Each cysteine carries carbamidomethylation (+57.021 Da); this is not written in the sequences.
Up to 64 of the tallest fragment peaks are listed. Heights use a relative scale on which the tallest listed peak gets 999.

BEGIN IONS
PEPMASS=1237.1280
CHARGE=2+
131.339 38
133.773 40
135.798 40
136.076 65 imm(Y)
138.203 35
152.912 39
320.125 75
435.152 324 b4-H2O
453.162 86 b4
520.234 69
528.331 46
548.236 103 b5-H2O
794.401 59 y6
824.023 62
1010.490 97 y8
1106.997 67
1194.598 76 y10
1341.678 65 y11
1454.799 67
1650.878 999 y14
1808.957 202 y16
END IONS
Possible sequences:
1. DSYSIVSAPVLFALSENQELYK: 90%
Mods: none
Elemental formula: C113H173N25O37
Calculated mass: 2472.2424 Da
Precursor mass error: -0.4 ppm
Intensity explained: 78%
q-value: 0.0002
Organism: Trichoplusia ni
Measured neutral mass: 2472.241 Da
Order not fixed by the main ion series: D1-S4, I5-V6, S7-A8, P9-L11, A13-L14, S15-E16, N17-K22

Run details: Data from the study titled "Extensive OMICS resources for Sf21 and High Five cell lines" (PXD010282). The study covers Spodoptera frugiperda and Trichoplusia ni. Conditions of this sample: strain: High Five; material: cells; extract: tryptic peptides, high pH reversed-phase prefractionated; method: MaxQuant Andromeda peak list, HCD FTMS. Protein cleavage by trypsin. The software merged each recognised isotope cluster into one peak at charge 1.